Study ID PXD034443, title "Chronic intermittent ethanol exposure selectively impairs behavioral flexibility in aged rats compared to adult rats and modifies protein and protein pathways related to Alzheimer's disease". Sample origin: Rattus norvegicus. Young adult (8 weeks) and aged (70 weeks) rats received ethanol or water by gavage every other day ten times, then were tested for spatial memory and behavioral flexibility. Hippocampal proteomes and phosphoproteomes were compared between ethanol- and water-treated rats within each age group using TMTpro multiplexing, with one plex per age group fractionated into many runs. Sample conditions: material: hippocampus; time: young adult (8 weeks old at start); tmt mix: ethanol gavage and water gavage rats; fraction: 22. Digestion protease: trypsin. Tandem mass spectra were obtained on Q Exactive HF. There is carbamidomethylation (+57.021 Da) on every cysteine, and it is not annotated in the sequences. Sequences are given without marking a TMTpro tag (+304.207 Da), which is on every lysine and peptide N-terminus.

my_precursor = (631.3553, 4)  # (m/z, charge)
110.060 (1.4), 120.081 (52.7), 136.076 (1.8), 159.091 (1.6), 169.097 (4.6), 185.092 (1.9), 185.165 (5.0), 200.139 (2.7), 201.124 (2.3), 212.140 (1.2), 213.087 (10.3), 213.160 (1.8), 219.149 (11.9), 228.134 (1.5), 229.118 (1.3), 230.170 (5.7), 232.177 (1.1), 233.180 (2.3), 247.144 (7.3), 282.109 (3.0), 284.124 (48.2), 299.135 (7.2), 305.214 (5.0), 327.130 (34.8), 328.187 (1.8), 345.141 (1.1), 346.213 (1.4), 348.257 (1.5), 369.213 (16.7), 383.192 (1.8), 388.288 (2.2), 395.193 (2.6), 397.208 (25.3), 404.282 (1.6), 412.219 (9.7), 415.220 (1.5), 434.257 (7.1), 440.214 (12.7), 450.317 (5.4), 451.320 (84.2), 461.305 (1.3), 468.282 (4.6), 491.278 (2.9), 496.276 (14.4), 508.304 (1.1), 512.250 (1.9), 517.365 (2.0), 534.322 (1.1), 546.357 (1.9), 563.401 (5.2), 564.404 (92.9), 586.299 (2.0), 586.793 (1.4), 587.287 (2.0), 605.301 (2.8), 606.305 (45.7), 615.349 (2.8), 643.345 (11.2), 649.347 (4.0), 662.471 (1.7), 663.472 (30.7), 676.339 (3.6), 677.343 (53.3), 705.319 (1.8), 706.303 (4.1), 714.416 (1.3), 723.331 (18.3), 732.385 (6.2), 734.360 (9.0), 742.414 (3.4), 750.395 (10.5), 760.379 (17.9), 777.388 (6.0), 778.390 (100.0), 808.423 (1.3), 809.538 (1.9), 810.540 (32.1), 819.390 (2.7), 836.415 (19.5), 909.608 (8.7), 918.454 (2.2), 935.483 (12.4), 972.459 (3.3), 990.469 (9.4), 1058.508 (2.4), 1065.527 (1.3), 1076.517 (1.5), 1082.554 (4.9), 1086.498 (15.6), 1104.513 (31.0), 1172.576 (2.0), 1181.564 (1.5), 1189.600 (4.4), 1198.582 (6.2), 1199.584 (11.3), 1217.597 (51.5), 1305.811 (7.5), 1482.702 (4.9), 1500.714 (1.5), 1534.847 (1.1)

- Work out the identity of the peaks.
  - b5, 778.390
- y2, 564.404
- y1, 451.320
- b4, 677.343
- F immonium, 120.081
- b9, 1217.597
- int PAD, 284.124
- b3, 606.305
- int PDN, 327.130
- y4, 810.540
- b8, 1104.513
- y3, 663.472
- int IPAD, 397.208
- b5-H2O, 760.379
- b8-H2O, 1086.498
- int PADIV, 496.276
- int PDNI, 440.214
- int VF-CO, 219.149
- b9-H2O, 1199.584
- int PADIVF, 643.345
- a5, 750.395
- int PD, 213.087
- b7, 990.469
- y5, 909.608
- y9, 1305.811
- int VF, 247.144
- b1, 434.257
- int IV-CO, 185.165
- tag ion, 305.214
- b12-H2O, 1482.702
- int PA, 169.097
- a9, 1189.600
- a4, 649.347
- b7-H2O, 972.459
- b2, 491.278
- int NI-CO, 200.139
- int DI-CO, 201.124
- int PD-CO, 185.092
- int DIV, 328.187
- int IV, 213.160
- b12, 1500.714
- a8, 1076.517
- int NI, 228.134
- int VFV, 346.213
- int DI, 229.118
- int GDAT, 345.141

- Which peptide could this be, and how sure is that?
  EGDATPDNIPADIVFVLK
Confidence: high, 99%

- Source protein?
  DnaJ heat shock protein family (Hsp40) member B5 (Dnajb5, A0A0G2K9H9), residues 302 to 319.

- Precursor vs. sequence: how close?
  Error -0.2 ppm vs. calculated m/z 631.3554.

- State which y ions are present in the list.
  y1, y2, y3, y4, y5 and y9.